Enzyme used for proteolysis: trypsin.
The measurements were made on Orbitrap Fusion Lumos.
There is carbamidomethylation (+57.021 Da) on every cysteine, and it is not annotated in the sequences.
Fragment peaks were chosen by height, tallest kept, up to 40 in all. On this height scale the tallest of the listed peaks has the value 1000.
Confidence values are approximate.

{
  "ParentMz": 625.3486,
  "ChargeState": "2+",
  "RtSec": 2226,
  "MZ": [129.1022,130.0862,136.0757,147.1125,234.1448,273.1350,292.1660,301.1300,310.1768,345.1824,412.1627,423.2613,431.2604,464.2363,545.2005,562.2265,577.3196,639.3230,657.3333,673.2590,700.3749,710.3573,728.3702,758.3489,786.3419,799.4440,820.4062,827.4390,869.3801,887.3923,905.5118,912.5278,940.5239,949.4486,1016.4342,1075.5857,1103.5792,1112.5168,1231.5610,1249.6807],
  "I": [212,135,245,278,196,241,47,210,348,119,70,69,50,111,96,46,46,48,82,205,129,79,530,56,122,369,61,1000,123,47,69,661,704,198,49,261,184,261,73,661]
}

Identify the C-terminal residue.
Lysine, K.

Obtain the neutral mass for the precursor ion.
From (m/z − 1.00728) × 2 we get 1248.683 Da.

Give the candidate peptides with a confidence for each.
TSRPNTAVIYK
Certainty: 99%

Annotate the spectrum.
147.1125: y1
310.1768: y2
423.2613: y3
905.5118: y8
657.3333: b6
728.3702: b7
827.4390: b8
940.5239: b9
1103.5792: b10
129.1022: y1-H2O
130.0862: y1-NH3
292.1660: y2-H2O
639.3230: b6-H2O
710.3573: b7-H2O
700.3749: a7
799.4440: a8
912.5278: a9
1075.5857: a10
136.0757: imm(Y)
Likely also present: HYEDQLTESK [z=2] - y2 234.1448, b2 301.1300, y4 464.2363, b4 545.2005, y5 577.3196, b5 673.2590, b6 786.3419, y7 820.4062, b7 887.3923, y8 949.4486, b8 1016.4342, y9 1112.5168